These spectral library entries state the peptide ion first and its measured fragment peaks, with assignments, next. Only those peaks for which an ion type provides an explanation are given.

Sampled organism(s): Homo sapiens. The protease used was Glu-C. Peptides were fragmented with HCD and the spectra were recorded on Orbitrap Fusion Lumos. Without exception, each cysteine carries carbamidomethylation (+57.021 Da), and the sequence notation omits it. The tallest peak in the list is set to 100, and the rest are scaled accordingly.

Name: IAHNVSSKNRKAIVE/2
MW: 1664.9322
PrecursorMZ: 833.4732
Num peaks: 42
110.071 29 immonium H
247.129 5 y2
252.109 18 internal HN
304.178 7 b3-18
322.188 57 b3
323.147 6 internal AHN
351.178 7 internal HNV
422.215 5 internal AHNV
436.231 42 b4
507.304 9 a5
535.299 40 b5
559.344 5 y5
609.839 6 b11-17(2+)
618.353 26 b11(2+)
622.332 9 b6
644.866 15 b12-18(2+)
645.365 17 b12-18(2+) isotope
653.873 38 b12(2+)
664.374 4 y12-17(2+)
672.884 15 y12(2+)
701.404 5 b13-18(2+)
701.901 10 b13-17(2+)
710.413 79 b13(2+)
715.446 5 y6
732.410 7 y13-18(2+)
732.902 20 y13-17(2+)
741.414 100 y13(2+)
750.942 5 b14-18(2+)
751.438 8 b14-17(2+)
759.947 78 b14(2+)
768.420 8 y14-17(2+)
776.933 31 y14(2+)
824.469 37 p-18(2+)
824.965 45 p-17(2+)
829.491 14 y7
957.585 9 y8
1044.617 25 y9
1114.625 6 y10-17
1131.648 89 y10
1230.717 40 y11
1327.739 6 y12-17
1344.760 59 y12
ID confidence: very strong, 99%